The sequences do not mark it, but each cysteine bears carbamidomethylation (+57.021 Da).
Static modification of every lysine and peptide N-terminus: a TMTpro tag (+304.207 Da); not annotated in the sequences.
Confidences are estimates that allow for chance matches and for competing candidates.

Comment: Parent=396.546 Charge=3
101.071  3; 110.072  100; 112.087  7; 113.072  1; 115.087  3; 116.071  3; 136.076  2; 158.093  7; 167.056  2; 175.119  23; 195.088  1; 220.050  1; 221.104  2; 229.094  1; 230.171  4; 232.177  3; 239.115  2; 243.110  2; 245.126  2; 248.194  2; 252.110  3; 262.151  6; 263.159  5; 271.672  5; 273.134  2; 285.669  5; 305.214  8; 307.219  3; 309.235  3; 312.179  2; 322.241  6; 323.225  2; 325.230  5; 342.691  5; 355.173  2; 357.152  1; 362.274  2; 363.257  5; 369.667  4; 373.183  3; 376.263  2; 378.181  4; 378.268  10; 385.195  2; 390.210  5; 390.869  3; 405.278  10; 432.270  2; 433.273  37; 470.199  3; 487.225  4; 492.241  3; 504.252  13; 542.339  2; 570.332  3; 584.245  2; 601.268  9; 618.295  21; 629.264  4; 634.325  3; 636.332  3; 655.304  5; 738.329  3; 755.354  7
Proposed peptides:
* QHNNQSR, probability 99%
Mods: only the fixed ones
Formula: C41[13C]7H79N17[15N]2O16
Share of listed intensity explained: 74%
Stretches of unproven order: none
Assignments: 101.071: immonium Q, 110.072: immonium H, 112.087: immonium R-NH3, 158.093: y1-NH3, 175.119: y1, 229.094: int. NN, 243.110: int. NQ, 245.126: y2-NH3, 252.110: int. HN, 262.151: y2, 285.669: b2++, 305.214: intact tag, 342.691: b3++, 357.152: int. NNQ, 369.667: y6-NH3++, 373.183: y3-NH3, 378.181: y6++, 390.210: y3, 390.869: p-NH3+++, 405.278: a1, 433.273: b1, 487.225: y4-NH3, 504.252: y4, 542.339: a2, 570.332: b2, 601.268: y5-NH3, 618.295: y5, 738.329: y6-NH3, 755.354: y6

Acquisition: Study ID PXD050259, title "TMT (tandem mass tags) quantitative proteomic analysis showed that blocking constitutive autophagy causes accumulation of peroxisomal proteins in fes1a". The origin of the sample is Arabidopsis thaliana. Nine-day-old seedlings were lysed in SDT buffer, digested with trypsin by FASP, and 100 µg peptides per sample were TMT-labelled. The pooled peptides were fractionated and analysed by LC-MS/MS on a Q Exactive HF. Enzyme used for proteolysis: trypsin. Instrument: Q Exactive HF; fragmentation: HCD.